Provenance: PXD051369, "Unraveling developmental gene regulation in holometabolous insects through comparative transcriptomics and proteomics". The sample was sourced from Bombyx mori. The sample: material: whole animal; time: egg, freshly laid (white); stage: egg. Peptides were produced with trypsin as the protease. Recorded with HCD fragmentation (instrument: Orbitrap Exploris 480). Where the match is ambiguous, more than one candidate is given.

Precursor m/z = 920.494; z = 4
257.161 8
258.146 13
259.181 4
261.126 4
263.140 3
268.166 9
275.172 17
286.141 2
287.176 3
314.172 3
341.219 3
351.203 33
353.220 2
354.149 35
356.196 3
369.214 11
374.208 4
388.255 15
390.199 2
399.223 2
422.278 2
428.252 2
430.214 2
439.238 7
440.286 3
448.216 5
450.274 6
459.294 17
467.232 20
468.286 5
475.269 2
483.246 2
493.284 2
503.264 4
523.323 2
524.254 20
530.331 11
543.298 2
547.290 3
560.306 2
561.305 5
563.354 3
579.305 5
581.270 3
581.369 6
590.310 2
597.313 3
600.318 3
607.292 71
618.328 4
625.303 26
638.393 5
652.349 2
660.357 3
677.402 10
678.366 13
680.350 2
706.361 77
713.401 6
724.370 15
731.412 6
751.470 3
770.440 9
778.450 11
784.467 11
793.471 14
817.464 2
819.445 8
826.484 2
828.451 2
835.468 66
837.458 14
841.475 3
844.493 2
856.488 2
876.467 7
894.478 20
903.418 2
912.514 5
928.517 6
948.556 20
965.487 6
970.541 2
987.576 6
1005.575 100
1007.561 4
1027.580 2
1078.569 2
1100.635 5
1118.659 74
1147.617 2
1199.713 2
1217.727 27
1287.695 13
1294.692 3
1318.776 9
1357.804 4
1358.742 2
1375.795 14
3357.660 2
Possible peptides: {"GAHSLLEWALSTAEAGVVLAATTAAPYVSAPLAVGDAK": "85%", "other": "15%"}
Modified residues: none; Molecular formula: C166H264N42O52; Calculated monoisotopic mass: 3677.9305 Da; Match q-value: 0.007; Neutral mass: 3677.947 Da
Labelled peaks: 390.199 (y(4)+) | 560.306 (y(6)+) | 770.440 (y(8)+) | 841.475 (y(9)+) | 928.517 (y(10)+) | 1027.580 (y(11)+) | 1287.695 (y(13)+) | 1358.742 (y(14)+) | 965.487 (b(9)+) | 483.246 (b(9)++) | 1078.569 (b(10)+)